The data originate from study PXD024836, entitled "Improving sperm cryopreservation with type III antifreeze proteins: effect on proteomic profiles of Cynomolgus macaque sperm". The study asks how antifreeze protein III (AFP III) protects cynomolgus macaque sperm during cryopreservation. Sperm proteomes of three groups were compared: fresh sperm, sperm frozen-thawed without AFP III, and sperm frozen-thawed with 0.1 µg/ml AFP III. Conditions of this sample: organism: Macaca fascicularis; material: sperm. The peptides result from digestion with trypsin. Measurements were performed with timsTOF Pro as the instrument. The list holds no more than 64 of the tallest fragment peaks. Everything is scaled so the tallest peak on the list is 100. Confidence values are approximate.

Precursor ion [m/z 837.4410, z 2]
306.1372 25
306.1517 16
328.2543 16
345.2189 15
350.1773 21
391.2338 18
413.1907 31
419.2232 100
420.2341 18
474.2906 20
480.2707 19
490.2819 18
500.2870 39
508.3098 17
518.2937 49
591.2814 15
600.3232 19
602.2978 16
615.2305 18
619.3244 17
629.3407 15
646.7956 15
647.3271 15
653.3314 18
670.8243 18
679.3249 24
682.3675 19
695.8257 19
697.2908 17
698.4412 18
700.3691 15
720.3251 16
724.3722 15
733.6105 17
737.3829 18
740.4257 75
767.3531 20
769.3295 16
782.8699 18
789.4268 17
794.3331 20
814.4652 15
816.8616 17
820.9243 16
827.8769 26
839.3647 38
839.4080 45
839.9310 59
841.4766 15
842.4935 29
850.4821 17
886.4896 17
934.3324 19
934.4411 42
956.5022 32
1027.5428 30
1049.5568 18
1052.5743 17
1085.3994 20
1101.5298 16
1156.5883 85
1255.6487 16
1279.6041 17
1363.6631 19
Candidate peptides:
1. TGFIVEADTPGIQIGR (90%)
Formula: C74H120N20O24; Precursor error: -6.6 ppm; Explained intensity: 36%; Bonds covered: 8 of 15; Observed mass: 1672.867 Da
Matched peaks: 306.1372 (b3), 345.2189 (y3), 419.2232 (b4), 500.2870 (b5-H2O), 518.2937 (b5), 619.3244 (y12-H2O++), 647.3271 (b6), 740.4257 (y7), 841.4766 (y8), 934.4411 (b9), 956.5022 (y9), 1027.5428 (y10), 1156.5883 (y11), 1255.6487 (y12)